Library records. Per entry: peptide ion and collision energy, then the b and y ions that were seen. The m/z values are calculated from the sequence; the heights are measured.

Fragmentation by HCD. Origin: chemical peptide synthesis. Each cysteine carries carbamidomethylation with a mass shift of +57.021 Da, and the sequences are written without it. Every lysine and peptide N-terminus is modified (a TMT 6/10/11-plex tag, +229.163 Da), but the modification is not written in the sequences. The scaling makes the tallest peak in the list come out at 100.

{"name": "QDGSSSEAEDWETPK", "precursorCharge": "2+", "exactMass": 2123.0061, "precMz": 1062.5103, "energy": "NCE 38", "peaks": [[358.2288,18,"b(1)"],[376.2757,21,"y(1)"],[473.2557,43,"b(2)"],[473.3285,100,"y(2)"],[530.2772,6,"b(3)"],[574.3762,22,"y(3)"],[617.3092,9,"b(4)"],[703.4188,6,"y(4)"],[704.3412,7,"b(5)"],[791.3733,5,"b(6)"],[889.4981,17,"y(5)"],[920.4159,15,"b(7)"],[991.4530,8,"b(8)"],[1004.5250,4,"y(6)"],[1120.4956,7,"b(9)"],[1133.5676,1,"y(7)"],[1204.6047,2,"y(8)"],[1235.5225,23,"b(10)"],[1421.6018,3,"b(11)"],[1550.6444,4,"b(12)"],[1651.6921,3,"b(13)"]]}

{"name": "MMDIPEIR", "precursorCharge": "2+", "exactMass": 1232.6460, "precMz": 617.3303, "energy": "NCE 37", "peaks": [[175.1190,40,"y(1)"],[288.2030,76,"y(2)"],[361.2107,14,"b(1)"],[492.2512,7,"b(2)"],[514.2984,13,"y(4)"],[607.2781,100,"b(3)"],[627.3824,66,"y(5)"],[720.3622,39,"b(4)"],[742.4094,4,"y(6)"],[817.4150,5,"b(5)"],[873.4499,9,"y(7)"],[946.4575,32,"b(6)"]]}

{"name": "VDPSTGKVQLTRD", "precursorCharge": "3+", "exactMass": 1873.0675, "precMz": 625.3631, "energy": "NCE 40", "peaks": [[290.1459,3,"y(2)"],[329.2386,16,"b(1)"],[391.1936,3,"y(3)"],[444.2656,100,"b(2)"],[504.2776,3,"y(4)"],[541.3184,2,"b(3)"],[544.8349,1,"y(7)(2+)"],[572.3423,14,"b(7)(2+)"],[573.3456,6,"y(8)(2+)"],[621.8765,9,"b(8)(2+)"],[623.8694,3,"y(9)(2+)"],[628.3503,3,"b(4)"],[632.3362,4,"y(5)"],[667.3855,2,"y(10)(2+)"],[685.9058,9,"b(9)(2+)"],[715.9119,58,"y(11)(2+)"],[731.4046,3,"y(6)"],[742.4479,2,"b(10)(2+)"],[773.4254,4,"y(12)(2+)"],[786.4195,1,"b(6)"],[792.9717,1,"b(11)(2+)"],[1145.6840,1,"y(8)"],[1430.8164,1,"y(11)"]]}

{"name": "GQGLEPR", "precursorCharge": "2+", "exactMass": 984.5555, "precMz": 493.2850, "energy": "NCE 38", "peaks": [[175.1190,22,"y(1)"],[272.1717,100,"y(2)"],[287.1917,4,"b(1)"],[415.2502,5,"b(2)"],[472.2717,16,"b(3)"],[514.2984,1,"y(4)"],[571.3198,3,"y(5)"],[585.3558,26,"b(4)"],[699.3784,1,"y(6)"],[714.3984,52,"b(5)"]]}

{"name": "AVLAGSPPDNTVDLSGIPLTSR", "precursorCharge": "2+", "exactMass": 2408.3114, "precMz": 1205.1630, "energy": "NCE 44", "peaks": [[175.1190,19,"y(1)"],[262.1510,6,"y(2)"],[301.2073,100,"b(1)"],[363.1987,5,"y(3)"],[400.2757,86,"b(2)"],[476.2827,1,"y(4)"],[513.3598,49,"b(3)"],[573.3355,25,"y(5)"],[584.3969,27,"b(4)"],[641.4184,24,"b(5)"],[686.4196,4,"y(6)"],[728.4504,17,"b(6)"],[743.4410,6,"y(7)"],[830.4730,7,"y(8)"],[943.5571,40,"y(9)"],[1037.5829,2,"b(9)"],[1058.5841,6,"y(10)"],[1157.6525,3,"y(11)"],[1258.7002,2,"y(12)"],[1372.7430,9,"y(13)"],[1487.7700,2,"y(14)"],[1584.8228,2,"y(15)"],[1681.8755,2,"y(16)"],[1825.9291,1,"y(18)"]]}

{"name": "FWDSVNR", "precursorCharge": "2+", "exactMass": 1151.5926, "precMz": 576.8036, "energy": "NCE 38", "peaks": [[175.1190,43,"y(1)"],[289.1619,5,"y(2)"],[377.2386,26,"b(1)"],[388.2303,2,"y(3)"],[475.2623,100,"y(4)"],[563.3179,8,"b(2)"],[590.2892,9,"y(5)"],[678.3448,71,"b(3)"],[765.3769,38,"b(4)"],[776.3686,21,"y(6)"],[864.4453,12,"b(5)"],[978.4882,14,"b(6)"]]}

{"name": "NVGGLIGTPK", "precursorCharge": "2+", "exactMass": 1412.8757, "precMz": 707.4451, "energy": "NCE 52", "peaks": [[344.2131,100,"b(1)"],[376.2757,20,"y(1)"],[443.2816,15,"b(2)"],[473.3285,34,"y(2)"],[500.3030,20,"b(3)"],[557.3245,41,"b(4)"],[574.3762,1,"y(3)"],[631.3976,3,"y(4)"],[670.4086,14,"b(5)"],[783.4926,2,"b(6)"],[840.5141,2,"b(7)"]]}

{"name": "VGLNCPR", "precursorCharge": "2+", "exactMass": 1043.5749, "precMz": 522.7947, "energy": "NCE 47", "peaks": [[175.1190,44,"y(1)"],[272.1717,62,"y(2)"],[329.2386,46,"b(1)"],[386.2601,100,"b(2)"],[432.2024,16,"y(3)"],[499.3441,78,"b(3)"],[546.2453,14,"y(4)"],[613.3871,84,"b(4)"],[659.3293,5,"y(5)"],[716.3508,40,"y(6)"],[773.4177,7,"b(5)"]]}

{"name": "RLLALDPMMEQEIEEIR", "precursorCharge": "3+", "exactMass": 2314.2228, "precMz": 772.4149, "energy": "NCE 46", "peaks": [[175.1190,77,"y(1)"],[193.6393,34,"b(1)(2+)"],[250.1813,13,"b(2)(2+)"],[288.2030,67,"y(2)"],[306.7234,21,"b(3)(2+)"],[342.2419,31,"b(4)(2+)"],[386.2713,34,"b(1)"],[398.7840,15,"b(5)(2+)"],[417.2456,20,"y(3)"],[456.2974,100,"b(6)(2+)"],[499.3554,13,"b(2)"],[504.8238,17,"b(7)(2+)"],[546.2882,11,"y(4)"],[612.4395,30,"b(3)"],[659.3723,19,"y(5)"],[683.4766,41,"b(4)"],[788.4149,10,"y(6)"],[796.5606,15,"b(5)"],[911.5876,77,"b(6)"],[916.4734,8,"y(7)"],[1008.6403,2,"b(7)"],[1045.5160,8,"y(8)"],[1139.6808,2,"b(8)"],[1176.5565,7,"y(9)"],[1307.5970,2,"y(10)"],[1404.6498,4,"y(11)"]]}

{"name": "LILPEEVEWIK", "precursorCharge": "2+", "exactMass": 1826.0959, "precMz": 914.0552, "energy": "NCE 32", "peaks": [[343.2543,52,"b(1)"],[376.2757,51,"y(1)"],[456.3383,79,"b(2)"],[489.3598,19,"y(2)"],[569.4224,100,"b(3)"],[629.8477,7,"y(8)(2+)"],[675.4391,23,"y(3)"],[795.5178,8,"b(5)"],[804.4817,14,"y(4)"],[903.5501,6,"y(5)"],[924.5604,8,"b(6)"],[1023.6288,5,"b(7)"],[1152.6714,10,"b(8)"],[1258.6881,44,"y(8)"],[1371.7721,12,"y(9)"],[1484.8562,6,"y(10)"]]}

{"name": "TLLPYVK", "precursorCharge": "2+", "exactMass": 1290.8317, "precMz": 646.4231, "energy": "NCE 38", "peaks": [[331.2179,40,"b(1)"],[368.2338,3,"y(4)(2+)"],[376.2757,40,"y(1)"],[444.3019,77,"b(2)"],[475.3441,16,"y(2)"],[557.3860,76,"b(3)"],[638.4075,8,"y(3)"],[654.4388,2,"b(4)"],[735.4603,100,"y(4)"],[817.5021,7,"b(5)"],[848.5443,15,"y(5)"],[916.5705,4,"b(6)"],[961.6284,6,"y(6)"]]}